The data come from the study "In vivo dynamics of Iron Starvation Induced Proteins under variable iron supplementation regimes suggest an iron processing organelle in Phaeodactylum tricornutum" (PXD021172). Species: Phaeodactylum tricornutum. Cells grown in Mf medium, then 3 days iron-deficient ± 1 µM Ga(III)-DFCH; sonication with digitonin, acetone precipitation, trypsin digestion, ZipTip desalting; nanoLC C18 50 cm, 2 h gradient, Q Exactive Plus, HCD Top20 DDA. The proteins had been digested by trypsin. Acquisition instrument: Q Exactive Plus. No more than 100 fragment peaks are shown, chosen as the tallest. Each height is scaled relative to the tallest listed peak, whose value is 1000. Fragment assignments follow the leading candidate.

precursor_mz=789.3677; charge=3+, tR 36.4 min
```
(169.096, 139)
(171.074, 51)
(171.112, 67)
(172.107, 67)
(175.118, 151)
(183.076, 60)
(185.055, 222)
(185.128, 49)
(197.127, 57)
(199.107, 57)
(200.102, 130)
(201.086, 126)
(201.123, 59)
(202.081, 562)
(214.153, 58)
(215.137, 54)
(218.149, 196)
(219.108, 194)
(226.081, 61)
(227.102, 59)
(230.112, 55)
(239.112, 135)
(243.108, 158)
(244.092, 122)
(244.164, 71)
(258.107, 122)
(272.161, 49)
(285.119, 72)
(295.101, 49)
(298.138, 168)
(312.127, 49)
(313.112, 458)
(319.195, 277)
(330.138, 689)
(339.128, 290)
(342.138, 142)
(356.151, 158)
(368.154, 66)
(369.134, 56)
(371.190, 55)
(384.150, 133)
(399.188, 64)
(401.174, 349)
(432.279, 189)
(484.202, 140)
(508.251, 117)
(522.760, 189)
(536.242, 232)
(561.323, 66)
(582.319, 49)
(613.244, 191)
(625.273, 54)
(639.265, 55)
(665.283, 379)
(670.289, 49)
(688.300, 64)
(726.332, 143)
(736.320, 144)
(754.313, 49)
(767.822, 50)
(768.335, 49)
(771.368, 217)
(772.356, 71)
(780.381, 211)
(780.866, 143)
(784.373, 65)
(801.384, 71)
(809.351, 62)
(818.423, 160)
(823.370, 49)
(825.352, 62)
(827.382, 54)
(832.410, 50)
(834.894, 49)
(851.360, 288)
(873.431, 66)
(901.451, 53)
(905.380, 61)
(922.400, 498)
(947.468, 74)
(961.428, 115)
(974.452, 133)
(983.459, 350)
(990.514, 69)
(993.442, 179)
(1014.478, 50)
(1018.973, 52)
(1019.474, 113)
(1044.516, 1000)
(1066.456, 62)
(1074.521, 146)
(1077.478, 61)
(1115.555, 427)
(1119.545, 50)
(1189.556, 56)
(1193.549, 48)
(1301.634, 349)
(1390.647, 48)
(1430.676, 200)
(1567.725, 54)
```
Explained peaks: 169.10 = AP internal, 172.11 = QA-CO internal, 183.08 = AE-H2O internal, 185.06 = b2-NH3, 197.13 = LT-H2O internal, 199.11 = PE-CO internal, 200.10 = QA internal, 201.09 = AE internal, 201.12 = y2-NH3, 202.08 = b2, 215.14 = LT internal, 218.15 = y2, 227.10 = PE internal, 230.11 = EQ-CO internal, 239.11 = TH internal, 243.11 = NQ internal, 258.11 = EQ internal, 272.16 = y5-H2O²⁺, 298.14 = PAE internal, 312.13 = b3-H2O, 313.11 = b3-NH3, 319.20 = y3, 330.14 = b3, 368.15 = ETH internal, 371.19 = QEL internal, 384.15 = b4-NH3, 399.19 = PAET internal, 401.17 = b4, 432.28 = y4, 484.20 = PEEQ internal, 522.76 = y9²⁺, 536.24 = PAETH internal, 561.32 = y5, 613.24 = PEEQE internal, 665.28 = PAETHE internal, 726.33 = PEEQEL internal, 784.37 = y13²⁺, 818.42 = y7, 834.89 = y14²⁺, 947.47 = y8, 974.45 = y17-H2O²⁺, 983.46 = y17²⁺, 1018.97 = y18²⁺, 1019.47 = y18²⁺ isotope, 1044.52 = y9, 1066.46 = b19-NH3²⁺, 1115.56 = y10, 1301.63 = y11, 1430.68 = y12, 1567.73 = y13
Candidate peptides:
#1 SNQAPAETHEWAPEEQELTAK [99%]
Chemical formula: C101H152N28O38
Calculated mass: 2365.0822 Da
Intensity explained: 65%
Bond coverage: 15 of 20
Source protein: Uncharacterized protein (PHATRDRAFT_49053, B7G9C2)
Residues: 123-143
Measured neutral mass: 2365.081 Da